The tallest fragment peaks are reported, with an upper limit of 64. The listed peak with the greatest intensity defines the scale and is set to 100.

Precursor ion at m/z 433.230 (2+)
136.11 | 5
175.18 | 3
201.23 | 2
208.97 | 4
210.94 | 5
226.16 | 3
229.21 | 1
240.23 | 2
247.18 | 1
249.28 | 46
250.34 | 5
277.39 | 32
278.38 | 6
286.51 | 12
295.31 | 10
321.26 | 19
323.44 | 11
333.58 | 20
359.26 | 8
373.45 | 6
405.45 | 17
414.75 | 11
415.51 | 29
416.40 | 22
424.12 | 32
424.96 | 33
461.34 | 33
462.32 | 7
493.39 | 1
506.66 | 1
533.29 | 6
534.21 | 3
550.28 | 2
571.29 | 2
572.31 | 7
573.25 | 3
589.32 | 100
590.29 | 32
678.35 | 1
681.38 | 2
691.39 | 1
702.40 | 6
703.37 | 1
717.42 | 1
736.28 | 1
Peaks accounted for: 175.18 is y1 +R | 461.34 is y4 +QGT | 589.32 is y5 +Q | 295.31 is y5++ | 702.40 is y6 +L | 277.39 is b2 +YL | 405.45 is b3 +Q | 533.29 is b4 +Q | 691.39 is b6 +GT | 249.28 is a2 | 424.12 is prec-H2O++ | 462.32 is y4 iso1 | 534.21 is b4 iso1 | 703.37 is y6 iso1
Sequence: YLQQGTR - 0.99
Modifications: none | Chemical formula: C37H60N12O12 | Calculated mass: 864.4454 Da | Backbone bonds with an ion: 5 of 6 | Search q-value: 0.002

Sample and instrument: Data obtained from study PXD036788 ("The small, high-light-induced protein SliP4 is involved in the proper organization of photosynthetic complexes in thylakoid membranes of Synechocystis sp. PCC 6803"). Source organism: Synechocystis sp. PCC 6803. Enzymatic digestion was performed using trypsin. The mass spectrometer was LTQ Orbitrap Velos. Fragment tolerance: 0.5 m/z.